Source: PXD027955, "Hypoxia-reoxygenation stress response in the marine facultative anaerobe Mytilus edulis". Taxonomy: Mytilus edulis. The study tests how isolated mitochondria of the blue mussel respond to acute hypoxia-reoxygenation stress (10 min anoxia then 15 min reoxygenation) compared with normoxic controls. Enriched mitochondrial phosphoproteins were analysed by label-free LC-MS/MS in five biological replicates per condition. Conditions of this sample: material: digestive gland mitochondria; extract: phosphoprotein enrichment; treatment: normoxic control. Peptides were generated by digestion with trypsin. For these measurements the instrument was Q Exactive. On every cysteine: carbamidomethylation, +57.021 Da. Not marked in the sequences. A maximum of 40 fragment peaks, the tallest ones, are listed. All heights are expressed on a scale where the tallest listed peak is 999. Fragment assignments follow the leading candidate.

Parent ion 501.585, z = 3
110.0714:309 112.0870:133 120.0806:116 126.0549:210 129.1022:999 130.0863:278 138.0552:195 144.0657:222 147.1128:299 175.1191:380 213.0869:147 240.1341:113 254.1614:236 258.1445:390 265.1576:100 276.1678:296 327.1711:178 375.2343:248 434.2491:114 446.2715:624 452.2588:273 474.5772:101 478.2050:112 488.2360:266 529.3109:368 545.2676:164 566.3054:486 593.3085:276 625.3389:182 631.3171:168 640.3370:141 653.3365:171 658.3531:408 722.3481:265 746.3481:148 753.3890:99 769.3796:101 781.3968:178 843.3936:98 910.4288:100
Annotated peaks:
y1 +R	175.1191
y2 +T	276.1678
y3 +V	375.2343
y4 +A	446.2715
y5 +M(+15.99)	593.3085
y6 +E	722.3481
b2 +RP	254.1614
b4 +PT	452.2588
b5 +N	566.3054
b6 +S	653.3365
b6^2	327.1711
b7 +Q	781.3968
b8 +E	910.4288
y5-CH4SO	529.3109
y6-CH4SO	658.3531
b4-H2O	434.2491
a6	625.3389
immonium R-NH3	112.0870
Call: RPPTNSQEM(+15.99)AVTR (prob. 99%)
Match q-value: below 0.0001 | Protein match: Pleckstrin homology domain-containing family A member 1 (MEDL_1645, A0A8S3PTU4) | Position in protein: 291-303 | Protein's organism: Mytilus edulis | Order not fixed by the main ion series: R1-P2, P3-T4